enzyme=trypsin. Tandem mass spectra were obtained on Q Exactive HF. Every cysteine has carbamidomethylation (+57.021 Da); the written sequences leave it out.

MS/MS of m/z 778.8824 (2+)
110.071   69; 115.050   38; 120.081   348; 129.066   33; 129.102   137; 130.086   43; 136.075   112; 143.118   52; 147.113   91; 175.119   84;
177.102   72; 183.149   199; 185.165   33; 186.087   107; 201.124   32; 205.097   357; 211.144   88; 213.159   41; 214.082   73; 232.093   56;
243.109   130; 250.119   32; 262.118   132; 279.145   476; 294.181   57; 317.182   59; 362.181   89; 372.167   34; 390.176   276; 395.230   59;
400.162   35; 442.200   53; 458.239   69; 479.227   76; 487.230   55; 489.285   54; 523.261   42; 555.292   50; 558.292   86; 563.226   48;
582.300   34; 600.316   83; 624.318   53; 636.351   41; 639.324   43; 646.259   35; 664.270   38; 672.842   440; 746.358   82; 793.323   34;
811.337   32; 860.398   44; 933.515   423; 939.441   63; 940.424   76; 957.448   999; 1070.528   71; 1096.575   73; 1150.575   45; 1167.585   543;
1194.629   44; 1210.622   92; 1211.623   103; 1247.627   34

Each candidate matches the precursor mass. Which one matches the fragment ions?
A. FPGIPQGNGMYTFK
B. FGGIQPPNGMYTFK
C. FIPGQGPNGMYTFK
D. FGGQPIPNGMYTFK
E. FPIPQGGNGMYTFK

FGGQPIPNGMYTFK, labeled D.

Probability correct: 99%
Interpreted peaks: 115.050 is int(GG) | 120.081 is immonium F | 129.102 is y1-H2O | 130.086 is y1-NH3 | 136.075 is immonium Y | 147.113 is y1 | 177.102 is a2 | 183.149 is int(PI-CO) | 186.087 is int(GQ) | 205.097 is b2 | 211.144 is int(PI) | 243.109 is int(GGQ) | 262.118 is b3 | 294.181 is y2 | 362.181 is a4 | 372.167 is b4-H2O | 390.176 is b4 | 395.230 is y3 | 400.162 is int(PNGM) | 479.227 is y8^2 | 487.230 is b5 | 558.292 is y4 | 563.226 is int(PNGMY) | 582.300 is b6-H2O | 600.316 is b6 | 639.324 is y11-H2O^2 | 746.358 is y6 | 860.398 is y7 | 939.441 is y8-H2O | 940.424 is y8-NH3 | 957.448 is y8 | 1070.528 is y9 | 1167.585 is y10